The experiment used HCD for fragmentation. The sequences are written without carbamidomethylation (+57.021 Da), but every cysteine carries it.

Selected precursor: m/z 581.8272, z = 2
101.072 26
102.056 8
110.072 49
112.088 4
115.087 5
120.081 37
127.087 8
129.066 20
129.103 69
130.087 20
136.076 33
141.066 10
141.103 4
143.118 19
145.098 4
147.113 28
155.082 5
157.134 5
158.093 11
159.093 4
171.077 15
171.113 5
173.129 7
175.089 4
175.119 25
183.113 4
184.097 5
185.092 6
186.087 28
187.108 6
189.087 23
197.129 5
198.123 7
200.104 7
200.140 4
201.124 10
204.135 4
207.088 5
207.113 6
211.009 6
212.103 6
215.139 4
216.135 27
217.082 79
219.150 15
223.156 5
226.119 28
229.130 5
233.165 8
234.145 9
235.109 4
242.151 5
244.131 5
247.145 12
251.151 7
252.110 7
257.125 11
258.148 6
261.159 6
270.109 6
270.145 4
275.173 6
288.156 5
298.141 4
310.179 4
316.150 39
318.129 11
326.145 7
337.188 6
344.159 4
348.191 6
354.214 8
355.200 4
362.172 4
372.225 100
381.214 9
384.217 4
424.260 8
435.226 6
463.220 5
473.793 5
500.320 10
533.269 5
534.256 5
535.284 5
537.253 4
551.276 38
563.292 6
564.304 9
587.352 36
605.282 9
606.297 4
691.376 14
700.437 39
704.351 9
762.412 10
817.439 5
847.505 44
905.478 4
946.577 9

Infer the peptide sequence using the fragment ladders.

Since the precursor at m/z 581.8272 has charge 2+, its neutral mass is 1161.640 Da.

y ions, from the C-terminus, starting at water plus a proton (19.018):
y1 147.113: +128.095 = K
y2 275.173: +128.060 = Q
y3 372.225: +97.052 = P
y4 500.320: +128.095 = K
y5 587.352: +87.032 = S
y6 700.437: +113.085 = L/I
y7 847.505: +147.068 = F
y8 946.577: +99.072 = V
MH+ - last y ion: 216.07 = a gap that may be D + T, or E + S (this step gives no order)

b series from the N-terminal end, starting value H+ (1.007):
b2 217.082: +216.075 = a gap that may be D + T, or E + S (this step gives no order)
b3 316.150: +99.068 = V
b4 463.220: +147.070 = F

These steps get as far as [gap 216.075]VFLSKPQK, leaving the gaps open. Each L may be isoleucine.

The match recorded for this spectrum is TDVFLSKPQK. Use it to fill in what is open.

216.075 Da is TD, whose residues add up to 216.075.
The peptide's calculated mass is 1161.639 Da.

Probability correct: 99%
Fragment ions:
- 147.113: y1
- 275.173: y2
- 372.225: y3
- 500.320: y4
- 587.352: y5
- 700.437: y6
- 847.505: y7
- 424.260: y7^2
- 946.577: y8
- 473.793: y8^2
- 217.082: b2
- 316.150: b3
- 463.220: b4
- 129.103: y1-H2O
- 130.087: y1-NH3
- 258.148: y2-NH3
- 354.214: y3-H2O
- 355.200: y3-NH3
- 298.141: b3-H2O
- 189.087: a2
- 288.156: a3
- 435.226: a4
- 348.191: int(FLS)
- 362.172: int(DVF)
- 101.072: imm. Q
- 120.081: imm. F